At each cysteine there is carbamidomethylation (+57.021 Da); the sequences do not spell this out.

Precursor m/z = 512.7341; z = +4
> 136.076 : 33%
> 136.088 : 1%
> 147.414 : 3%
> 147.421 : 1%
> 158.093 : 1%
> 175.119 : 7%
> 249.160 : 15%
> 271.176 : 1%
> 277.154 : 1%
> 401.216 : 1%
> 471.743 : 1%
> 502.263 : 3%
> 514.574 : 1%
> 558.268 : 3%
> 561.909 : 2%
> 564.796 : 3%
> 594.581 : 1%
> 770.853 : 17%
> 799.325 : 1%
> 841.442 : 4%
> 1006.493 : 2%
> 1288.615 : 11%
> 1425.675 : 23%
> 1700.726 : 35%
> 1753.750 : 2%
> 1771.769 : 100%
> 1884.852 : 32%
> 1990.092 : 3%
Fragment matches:
imm(Y): 136.076
y1-NH3: 158.093
y1: 175.119
a2: 249.160
b2: 277.154
y3: 401.216
y4: 502.263
y9^2+: 564.796
y12^2+: 770.853
y7: 841.442
y10: 1288.615
y11: 1425.675
y13: 1700.726
y14-H2O: 1753.750
y14: 1771.769
y15: 1884.852
Best candidate: YLACDHCMRPLETPER [0.99]
Elemental formula: C85H134N26O27S3
Monoisotopic mass: 2046.9074 Da
Precursor error: -0.0 ppm
Share of listed intensity explained: 93%
Bonds covered: 11 of 15
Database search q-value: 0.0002
Protein: Protein-lysine N-trimethyltransferase SMYD5 (LOC113505835, A0A7E5WW07)
Position in protein: 48-63
Residues the ladder does not order: M8-R9, P10-E12, P14-E15

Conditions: Species in the dataset: Spodoptera frugiperda and Trichoplusia ni. Enzyme used for proteolysis: trypsin. Fragment peaks have been charge-reduced to 1+ wherever their charge could be determined.